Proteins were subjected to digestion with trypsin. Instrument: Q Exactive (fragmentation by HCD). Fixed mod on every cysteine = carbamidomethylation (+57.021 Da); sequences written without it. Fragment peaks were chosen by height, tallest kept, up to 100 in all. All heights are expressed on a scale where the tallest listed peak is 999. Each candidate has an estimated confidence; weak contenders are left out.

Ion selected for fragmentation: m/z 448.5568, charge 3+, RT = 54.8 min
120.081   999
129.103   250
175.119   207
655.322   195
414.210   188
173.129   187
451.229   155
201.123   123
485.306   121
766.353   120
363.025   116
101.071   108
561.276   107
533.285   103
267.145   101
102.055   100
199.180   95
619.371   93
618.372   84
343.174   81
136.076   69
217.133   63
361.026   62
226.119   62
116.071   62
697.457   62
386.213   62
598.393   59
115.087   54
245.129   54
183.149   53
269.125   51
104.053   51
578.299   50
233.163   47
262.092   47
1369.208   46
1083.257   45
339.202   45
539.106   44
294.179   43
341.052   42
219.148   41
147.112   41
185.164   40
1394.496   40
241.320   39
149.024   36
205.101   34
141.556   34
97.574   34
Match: ARDAFQGFFER
Estimated confidence: 0.95
Next best: none close
Modifications: none | Chemical formula: C61H86N18O17 | Error: +5.0 ppm | Explained intensity: 49% | Bond coverage: 6 of 10 | Observed mass: 1342.649 Da
Fragment assignments: 101.071 imm(Q) | 102.055 imm(E) | 120.081 imm(F) | 175.119 y1 | 226.119 y3^2 | 343.174 b3 | 386.213 a4 | 414.210 b4 | 451.229 y3 | 533.285 a5 | 561.276 b5 | 655.322 y5 | 766.353 y6-NH3